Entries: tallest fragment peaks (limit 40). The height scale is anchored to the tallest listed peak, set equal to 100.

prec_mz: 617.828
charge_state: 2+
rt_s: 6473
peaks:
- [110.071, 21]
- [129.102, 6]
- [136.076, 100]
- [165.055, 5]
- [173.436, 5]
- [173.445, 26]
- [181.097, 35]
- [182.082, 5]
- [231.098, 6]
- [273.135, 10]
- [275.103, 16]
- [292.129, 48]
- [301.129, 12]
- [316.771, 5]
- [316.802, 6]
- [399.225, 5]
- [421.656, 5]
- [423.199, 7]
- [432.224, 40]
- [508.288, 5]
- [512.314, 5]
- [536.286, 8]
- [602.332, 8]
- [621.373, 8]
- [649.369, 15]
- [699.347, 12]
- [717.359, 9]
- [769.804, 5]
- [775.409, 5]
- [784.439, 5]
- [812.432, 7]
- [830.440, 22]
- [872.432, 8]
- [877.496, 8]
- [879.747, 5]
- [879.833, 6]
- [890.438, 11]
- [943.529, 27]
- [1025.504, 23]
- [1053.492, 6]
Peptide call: YQILDGIHYL
Est. probability: 0.99
Modifications: none; Chemical formula: C59H87N13O16; Calculated mass: 1233.6394 Da; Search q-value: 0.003; Precursor neutral mass: 1233.641 Da; Residues whose order the peaks leave open: G6-I7, H8-L10
Annotated peaks: 110.071 immonium H; 136.076 immonium Y; 273.135 int. HY-CO; 275.103 b2-NH3; 292.129 b2; 301.129 int. HY; 399.225 int. ILDG; 423.199 int. DGIH; 432.224 y3; 536.286 y9++; 602.332 y5; 699.347 y6-H2O; 717.359 y6; 812.432 y7-H2O; 830.440 y7; 943.529 y8

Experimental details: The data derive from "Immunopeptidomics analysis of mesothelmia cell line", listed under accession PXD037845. The sample was obtained from Homo sapiens. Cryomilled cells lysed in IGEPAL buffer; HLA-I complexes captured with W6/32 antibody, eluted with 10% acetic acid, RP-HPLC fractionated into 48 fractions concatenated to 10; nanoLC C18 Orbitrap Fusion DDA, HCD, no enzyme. Which protease was used? None; the peptides were measured undigested. Instrument | Orbitrap Fusion.